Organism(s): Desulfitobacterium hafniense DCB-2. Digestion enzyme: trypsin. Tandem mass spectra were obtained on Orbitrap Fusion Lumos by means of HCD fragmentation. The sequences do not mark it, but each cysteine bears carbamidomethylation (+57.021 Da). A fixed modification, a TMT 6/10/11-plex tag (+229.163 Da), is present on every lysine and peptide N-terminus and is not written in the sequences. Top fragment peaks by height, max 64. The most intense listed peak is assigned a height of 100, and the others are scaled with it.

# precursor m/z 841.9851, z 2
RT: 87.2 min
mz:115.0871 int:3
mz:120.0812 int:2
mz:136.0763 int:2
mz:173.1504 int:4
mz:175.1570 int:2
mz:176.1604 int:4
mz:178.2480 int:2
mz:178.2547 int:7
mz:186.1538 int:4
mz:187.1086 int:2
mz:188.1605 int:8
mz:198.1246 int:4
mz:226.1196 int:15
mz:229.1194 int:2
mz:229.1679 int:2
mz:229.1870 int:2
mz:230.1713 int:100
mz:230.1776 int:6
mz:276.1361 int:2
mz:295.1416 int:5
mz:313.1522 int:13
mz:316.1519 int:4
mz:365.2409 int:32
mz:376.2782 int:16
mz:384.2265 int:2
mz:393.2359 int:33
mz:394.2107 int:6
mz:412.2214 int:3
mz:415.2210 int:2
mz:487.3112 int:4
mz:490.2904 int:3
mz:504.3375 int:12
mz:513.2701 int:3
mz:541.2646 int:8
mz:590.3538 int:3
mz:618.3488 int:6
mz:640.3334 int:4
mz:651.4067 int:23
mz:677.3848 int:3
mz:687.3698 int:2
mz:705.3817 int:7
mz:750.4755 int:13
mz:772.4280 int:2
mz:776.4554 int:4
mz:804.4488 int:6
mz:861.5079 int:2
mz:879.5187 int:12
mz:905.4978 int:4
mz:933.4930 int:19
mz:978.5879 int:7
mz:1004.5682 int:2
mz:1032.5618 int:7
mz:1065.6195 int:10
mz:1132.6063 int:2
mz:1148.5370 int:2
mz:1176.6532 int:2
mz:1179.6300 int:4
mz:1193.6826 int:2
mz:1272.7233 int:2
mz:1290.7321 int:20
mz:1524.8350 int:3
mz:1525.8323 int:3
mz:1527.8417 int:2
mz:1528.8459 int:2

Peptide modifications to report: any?
No modification to report.

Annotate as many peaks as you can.
y1 +K 376.2782, y2 +Q 504.3375, y3 +F 651.4067, y4 +V 750.4755, y5 +E 879.5187, y6 +V 978.5879, y7 +S 1065.6195, y8 +Q 1193.6826, y9 +P 1290.7321, b1 +Y 393.2359, b2 +P 490.2904, b3 +Q 618.3488, b4 +S 705.3817, b5 +V 804.4488, b6 +E 933.4930, b7 +V 1032.5618, b8 +F 1179.6300, y2-NH3 487.3112, y5-H2O 861.5079, y8-NH3 1176.6532, y9-H2O 1272.7233, b4-H2O 687.3698, a1 365.2409, a3 590.3538, a4 677.3848, a5 776.4554, a6 905.4978, a7 1004.5682, internal-SV 187.1086, internal-PQ-CO 198.1246, internal-PQ 226.1196, internal-VE 229.1194, internal-FQ 276.1361, internal-PQS-H2O 295.1416, internal-PQS 313.1522, internal-SVE 316.1519, internal-PQSV 412.2214, internal-SVEV 415.2210, internal-PQSVE 541.2646, internal-PQSVEV 640.3334, immonium F 120.0812, immonium Y 136.0763, cleaved tag 230.1713

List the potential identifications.
1. YPQSVEVFQK 0.99

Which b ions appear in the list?
b1, b2, b3, b4, b5, b6, b7 and b8.